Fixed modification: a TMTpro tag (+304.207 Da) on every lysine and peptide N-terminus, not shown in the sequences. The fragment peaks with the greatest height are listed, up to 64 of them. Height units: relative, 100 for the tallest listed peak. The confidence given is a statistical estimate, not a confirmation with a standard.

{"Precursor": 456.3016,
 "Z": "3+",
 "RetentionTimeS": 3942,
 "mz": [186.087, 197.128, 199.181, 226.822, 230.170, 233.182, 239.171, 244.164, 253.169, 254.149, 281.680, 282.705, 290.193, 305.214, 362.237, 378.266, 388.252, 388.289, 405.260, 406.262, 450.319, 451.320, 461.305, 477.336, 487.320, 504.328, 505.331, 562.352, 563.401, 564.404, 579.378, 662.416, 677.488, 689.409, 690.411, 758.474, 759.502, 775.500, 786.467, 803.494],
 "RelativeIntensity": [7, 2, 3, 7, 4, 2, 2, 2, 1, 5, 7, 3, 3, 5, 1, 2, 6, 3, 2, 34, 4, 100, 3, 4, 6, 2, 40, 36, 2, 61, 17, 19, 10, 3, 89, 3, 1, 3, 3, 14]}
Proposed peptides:
* TVGQLLK | tentative
* TVGQLIK | speculative
The sequence fits with Ile and with Leu.
Measured neutral mass: 1365.883 Da
Ions assigned (best match): 186.087: int(GQ), 282.705: y2 2+, 305.214: tag ion, 378.266: a1, 406.262: b1, 451.320: y1, 477.336: a2, 487.320: b2-H2O, 505.331: b2, 562.352: b3, 564.404: y2, 662.416: a4, 677.488: y3, 690.411: b4, 775.500: a5, 786.467: b5-NH3, 803.494: b5

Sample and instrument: The digesting enzyme was trypsin. Spectrometer: Orbitrap Fusion Lumos.